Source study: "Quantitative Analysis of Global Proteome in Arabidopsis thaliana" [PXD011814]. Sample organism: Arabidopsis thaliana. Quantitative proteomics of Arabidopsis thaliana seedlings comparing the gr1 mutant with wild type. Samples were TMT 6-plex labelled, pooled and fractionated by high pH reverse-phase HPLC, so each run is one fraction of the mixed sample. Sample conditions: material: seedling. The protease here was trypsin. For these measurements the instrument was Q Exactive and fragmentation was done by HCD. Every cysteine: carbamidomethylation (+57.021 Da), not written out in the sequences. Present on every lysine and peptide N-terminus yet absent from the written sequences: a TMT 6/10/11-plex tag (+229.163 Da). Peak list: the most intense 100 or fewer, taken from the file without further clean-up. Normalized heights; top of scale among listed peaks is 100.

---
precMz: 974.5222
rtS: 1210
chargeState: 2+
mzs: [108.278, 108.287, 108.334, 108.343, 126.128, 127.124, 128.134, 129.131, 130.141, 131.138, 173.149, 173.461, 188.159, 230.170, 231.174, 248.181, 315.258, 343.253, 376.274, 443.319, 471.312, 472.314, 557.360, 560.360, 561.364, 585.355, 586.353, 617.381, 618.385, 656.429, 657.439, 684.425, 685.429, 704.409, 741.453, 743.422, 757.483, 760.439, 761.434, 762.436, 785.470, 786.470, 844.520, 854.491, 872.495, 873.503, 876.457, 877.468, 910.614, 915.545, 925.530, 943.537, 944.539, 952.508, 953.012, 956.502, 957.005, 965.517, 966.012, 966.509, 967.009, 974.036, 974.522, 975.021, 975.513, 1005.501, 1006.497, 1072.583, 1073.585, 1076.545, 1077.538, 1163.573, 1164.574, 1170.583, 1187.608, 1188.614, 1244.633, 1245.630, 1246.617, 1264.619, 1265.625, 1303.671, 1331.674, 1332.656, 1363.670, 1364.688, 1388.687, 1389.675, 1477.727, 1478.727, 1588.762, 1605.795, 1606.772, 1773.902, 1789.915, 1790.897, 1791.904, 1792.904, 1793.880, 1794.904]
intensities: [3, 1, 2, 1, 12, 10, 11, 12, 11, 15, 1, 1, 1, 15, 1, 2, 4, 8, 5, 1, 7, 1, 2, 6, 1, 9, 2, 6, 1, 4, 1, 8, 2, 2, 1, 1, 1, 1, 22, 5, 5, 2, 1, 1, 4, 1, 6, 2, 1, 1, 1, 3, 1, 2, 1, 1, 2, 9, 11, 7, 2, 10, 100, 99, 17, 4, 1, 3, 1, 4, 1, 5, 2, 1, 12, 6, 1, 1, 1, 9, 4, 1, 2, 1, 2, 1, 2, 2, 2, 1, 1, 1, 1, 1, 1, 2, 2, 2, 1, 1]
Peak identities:
| m/z | ion |
|---|---|
| 376.274 | y1 |
| 560.360 | y3 |
| 617.381 | y4 |
| 704.409 | y5 |
| 761.434 | y6 |
| 876.457 | y7 |
| 1005.501 | y8 |
| 1076.545 | y9 |
| 1163.573 | y10 |
| 1264.619 | y11 |
| 1477.727 | y13 |
| 1605.795 | y14 |
| 343.253 | b1 |
| 471.312 | b2 |
| 585.355 | b3 |
| 684.425 | b4 |
| 785.470 | b5 |
| 872.495 | b6 |
| 943.537 | b7 |
| 1072.583 | b8 |
| 1187.608 | b9 |
| 1244.633 | b10 |
| 1331.674 | b11 |
| 1388.687 | b12 |
| 743.422 | y6-H2O |
| 1246.617 | y11-H2O |
| 1588.762 | y14-NH3 |
| 854.491 | b6-H2O |
| 925.530 | b7-H2O |
| 1170.583 | b9-NH3 |
| 315.258 | a1 |
| 443.319 | a2 |
| 557.360 | a3 |
| 656.429 | a4 |
| 915.545 | a7 |
| 1303.671 | a11 |
| 965.517 | prec-H2O++ |
| 966.012 | prec-NH3++ |
| 974.522 | prec++ |
| 230.170 | whole tag |
| 126.128 | tag reporter |
| 127.124 | tag reporter |
| 128.134 | tag reporter |
| 129.131 | tag reporter |
| 130.141 | tag reporter |
| 131.138 | tag reporter |
| 231.174 | whole tag iso1 |
| 472.314 | b2 iso1 |
| 561.364 | y3 iso1 |
| 586.353 | b3 iso1 |
| 618.385 | y4 iso1 |
| 685.429 | b4 iso1 |
| 762.436 | y6 iso1 |
| 786.470 | b5 iso1 |
| 873.503 | b6 iso1 |
| 877.468 | y7 iso1 |
| 944.539 | b7 iso1 |
| 966.509 | prec-NH3++ iso1 |
| 967.009 | prec-NH3++ iso2 |
| 975.021 | prec++ iso1 |
| 1006.497 | y8 iso1 |
| 1073.585 | b8 iso1 |
| 1164.574 | y10 iso1 |
| 1188.614 | b9 iso1 |
| 1245.630 | b10 iso1 |
| 1265.625 | y11 iso1 |
| 1478.727 | y13 iso1 |
Leading candidate: LQNVTSAEDGSGPSK [0.99]
Mods: only the fixed ones | Mass error: -0.8 ppm | Intensity explained: 88% | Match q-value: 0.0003 | Stretches of unproven order: P13-S14